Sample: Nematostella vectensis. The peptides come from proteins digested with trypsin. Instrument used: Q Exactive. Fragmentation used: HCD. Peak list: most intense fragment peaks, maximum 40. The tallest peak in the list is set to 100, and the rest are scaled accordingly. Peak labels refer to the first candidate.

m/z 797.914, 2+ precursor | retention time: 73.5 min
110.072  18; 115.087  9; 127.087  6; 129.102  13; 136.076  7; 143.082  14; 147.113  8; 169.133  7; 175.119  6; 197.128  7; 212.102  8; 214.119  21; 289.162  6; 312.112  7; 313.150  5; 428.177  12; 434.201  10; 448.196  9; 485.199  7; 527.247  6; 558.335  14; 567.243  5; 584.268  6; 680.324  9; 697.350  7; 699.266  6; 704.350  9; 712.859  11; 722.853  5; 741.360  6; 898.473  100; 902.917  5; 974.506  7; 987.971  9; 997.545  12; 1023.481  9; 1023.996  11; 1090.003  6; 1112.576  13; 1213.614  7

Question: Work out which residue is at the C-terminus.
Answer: Arginine, written R.

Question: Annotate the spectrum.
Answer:
175.119,y1+
289.162,y3+
558.335,y6+
898.473,y10+
997.545,y11+
1112.576,y12+
1213.614,y13+
712.859,y15++
697.350,b7+
704.350,y15-NH3++
680.324,b7-NH3+
169.133,VP-CO internal
197.128,VP internal
212.102,PN internal
214.119,GVG internal
313.150,PNT internal
428.177,PNTD internal
527.247,PNTDV internal

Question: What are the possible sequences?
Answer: IGPNTDVPAGDIGVGGR
Chance of being right: 0.99
Close rivals: none in contention

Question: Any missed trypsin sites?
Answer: Missed cleavages: none.

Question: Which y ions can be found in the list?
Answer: y1, y3, y6, y10, y11, y12, y13 and y15.

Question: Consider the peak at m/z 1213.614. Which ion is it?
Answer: The peak at m/z 1213.614 comes from y13+, that is, the last 13 residues (TDVPAGDIGVGGR), charge 1+.

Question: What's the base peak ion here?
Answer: Assignment for m/z 898.473: y10+, i.e. the last 10 residues (PAGDIGVGGR), charge 1+.